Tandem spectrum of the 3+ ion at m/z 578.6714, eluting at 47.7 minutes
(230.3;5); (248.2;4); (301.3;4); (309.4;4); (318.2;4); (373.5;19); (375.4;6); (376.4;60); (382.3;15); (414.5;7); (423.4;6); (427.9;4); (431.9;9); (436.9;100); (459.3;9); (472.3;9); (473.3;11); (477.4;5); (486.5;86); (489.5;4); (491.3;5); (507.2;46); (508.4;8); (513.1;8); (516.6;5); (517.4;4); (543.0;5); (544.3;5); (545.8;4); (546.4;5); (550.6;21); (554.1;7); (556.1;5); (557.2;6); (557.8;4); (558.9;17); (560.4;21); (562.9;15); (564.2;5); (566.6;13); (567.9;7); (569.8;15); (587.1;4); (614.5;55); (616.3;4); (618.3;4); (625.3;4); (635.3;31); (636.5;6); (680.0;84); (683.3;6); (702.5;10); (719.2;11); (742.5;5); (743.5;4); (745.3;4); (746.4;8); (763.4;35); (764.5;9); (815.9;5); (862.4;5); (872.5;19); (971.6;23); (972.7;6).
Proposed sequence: (+229.16)-ATTAQK(+42.01)VQQMK(+229.16) 0.99
Modifications: a TMT 6/10/11-plex tag on the N-terminus, acetylation on K6 and a TMT 6/10/11-plex tag on K11 | Error: +0.7 ppm | Cleavages seen: 8 of 10 | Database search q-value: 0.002 | From protein: Tyrosine-protein phosphatase non-receptor type 2 (PTPN2, P17706) | Observed mass: 1732.992 Da
Assigned peaks:
| m/z | ion |
|---|---|
| 436.9 | b6++ |
| 486.5 | b7++ |
| 680.0 | b10++ |
| 376.4 | y1 |
| 614.5 | b9++ |
| 507.2 | y2 |
| 763.4 | y4 |
| 635.3 | y3 |
| 971.6 | b7 |
| 550.6 | b8++ |
| 872.5 | b6 |
| 382.3 | y4++ |
| 702.5 | b5 |
| 431.9 | y5++ |
| 764.5 | y4 isotope |
| 746.4 | y4-NH3 |
| 972.7 | b7 isotope |
| 862.4 | y5 |
| 616.3 | y8++ |
| 618.3 | y3-NH3 |
| 301.3 | b1 |

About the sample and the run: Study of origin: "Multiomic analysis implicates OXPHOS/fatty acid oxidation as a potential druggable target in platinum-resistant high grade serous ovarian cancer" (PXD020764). The specimen is from Homo sapiens. Experimental condition: material: cells; health: high grade serous ovarian cancer; extract: acetyl-lysine peptide enrichment (acetylome); multiplexed conditions: cell line pairs (platinum-sensitive and resistant), carboplatin 8 h, 24 h or vehicle, plus bridge channel. Digestion protease: trypsin. For these measurements the instrument was Orbitrap Fusion and fragmentation was done by CID. Fragments were measured at unit resolution, so match them within 0.5 m/z.